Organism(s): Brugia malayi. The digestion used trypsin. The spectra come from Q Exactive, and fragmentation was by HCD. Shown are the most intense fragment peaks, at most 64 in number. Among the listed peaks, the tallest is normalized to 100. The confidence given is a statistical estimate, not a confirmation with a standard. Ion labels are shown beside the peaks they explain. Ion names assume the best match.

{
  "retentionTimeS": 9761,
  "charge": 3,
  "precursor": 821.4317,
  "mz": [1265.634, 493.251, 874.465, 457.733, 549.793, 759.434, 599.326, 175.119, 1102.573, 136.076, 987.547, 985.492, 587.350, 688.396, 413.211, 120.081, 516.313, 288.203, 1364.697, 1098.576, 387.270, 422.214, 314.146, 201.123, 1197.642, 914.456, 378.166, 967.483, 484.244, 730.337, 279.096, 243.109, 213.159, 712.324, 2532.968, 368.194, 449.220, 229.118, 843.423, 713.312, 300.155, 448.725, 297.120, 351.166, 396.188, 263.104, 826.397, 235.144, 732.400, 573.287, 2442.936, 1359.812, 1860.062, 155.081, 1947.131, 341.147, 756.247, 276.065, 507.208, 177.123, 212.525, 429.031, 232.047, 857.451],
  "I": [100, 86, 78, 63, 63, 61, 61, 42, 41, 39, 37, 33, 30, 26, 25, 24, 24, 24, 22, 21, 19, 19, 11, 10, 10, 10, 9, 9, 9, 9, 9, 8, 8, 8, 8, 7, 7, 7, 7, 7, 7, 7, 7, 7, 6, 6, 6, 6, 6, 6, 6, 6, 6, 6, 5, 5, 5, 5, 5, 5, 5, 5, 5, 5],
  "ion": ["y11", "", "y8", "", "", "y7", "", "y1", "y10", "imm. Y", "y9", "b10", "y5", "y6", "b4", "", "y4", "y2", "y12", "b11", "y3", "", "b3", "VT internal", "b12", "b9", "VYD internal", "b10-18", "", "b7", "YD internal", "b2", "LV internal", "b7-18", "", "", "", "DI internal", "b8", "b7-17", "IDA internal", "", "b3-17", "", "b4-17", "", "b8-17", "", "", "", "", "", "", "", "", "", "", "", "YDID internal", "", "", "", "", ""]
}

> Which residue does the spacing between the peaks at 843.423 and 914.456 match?
The separation is 71.033, consistent with alanine (A) at residue mass 71.037.

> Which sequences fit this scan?
QNAVTDTLAALVYDIDATAEVLR (99%)

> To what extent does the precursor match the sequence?
We calculate m/z 821.4306, so the error is +1.3 ppm.

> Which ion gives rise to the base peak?
Peak at m/z 1265.634, assigned y11: the last 11 residues (YDIDATAEVLR), charge 1+.